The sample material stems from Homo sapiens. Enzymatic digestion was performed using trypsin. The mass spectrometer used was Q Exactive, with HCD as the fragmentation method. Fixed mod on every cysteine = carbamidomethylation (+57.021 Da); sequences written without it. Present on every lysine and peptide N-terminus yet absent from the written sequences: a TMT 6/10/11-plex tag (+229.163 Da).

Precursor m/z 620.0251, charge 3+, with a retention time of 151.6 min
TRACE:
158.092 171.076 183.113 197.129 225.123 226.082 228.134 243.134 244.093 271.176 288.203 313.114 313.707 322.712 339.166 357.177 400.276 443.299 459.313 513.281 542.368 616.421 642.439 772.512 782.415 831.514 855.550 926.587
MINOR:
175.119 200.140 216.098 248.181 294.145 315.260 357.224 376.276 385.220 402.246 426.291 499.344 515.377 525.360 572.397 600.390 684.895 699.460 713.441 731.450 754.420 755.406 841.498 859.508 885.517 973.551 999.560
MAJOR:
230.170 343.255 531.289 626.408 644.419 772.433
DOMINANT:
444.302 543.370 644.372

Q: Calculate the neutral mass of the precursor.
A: Computed: 1857.053 Da. Method: (m/z − 1.00728) × 3.

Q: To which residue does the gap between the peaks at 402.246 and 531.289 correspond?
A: The observed gap, 129.043, agrees with the residue mass of glutamate (E), 129.043.

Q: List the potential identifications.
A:
1. LTVTSQNLQLENLR	confident

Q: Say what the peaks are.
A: 175.119 [y1] | 288.203 [y2] | 402.246 [y3] | 531.289 [y4] | 644.372 [y5] | 772.433 [y6] | 885.517 [y7] | 999.560 [y8] | 343.255 [b1] | 444.302 [b2] | 543.370 [b3] | 644.419 [b4] | 731.450 [b5] | 859.508 [b6] | 973.551 [b7] | 158.092 [y1-NH3] | 271.176 [y2-NH3] | 385.220 [y3-NH3] | 513.281 [y4-H2O] | 754.420 [y6-H2O] | 755.406 [y6-NH3] | 426.291 [b2-H2O] | 525.360 [b3-H2O] | 626.408 [b4-H2O] | 713.441 [b5-H2O] | 841.498 [b6-H2O] | 315.260 [a1] | 515.377 [a3] | 616.421 [a4] | 831.514 [a6] | 200.140 [NL-CO internal] | 216.098 [SQ internal] | 225.123 [LE-H2O internal] | 226.082 [EN-H2O internal] | 228.134 [NL internal] | 243.134 [LE internal] | 244.093 [EN internal] | 339.166 [LEN-H2O internal] | 357.177 [LEN internal] | 230.170 [whole tag]

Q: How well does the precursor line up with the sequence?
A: We calculate m/z 620.0247, so the error is +0.6 ppm.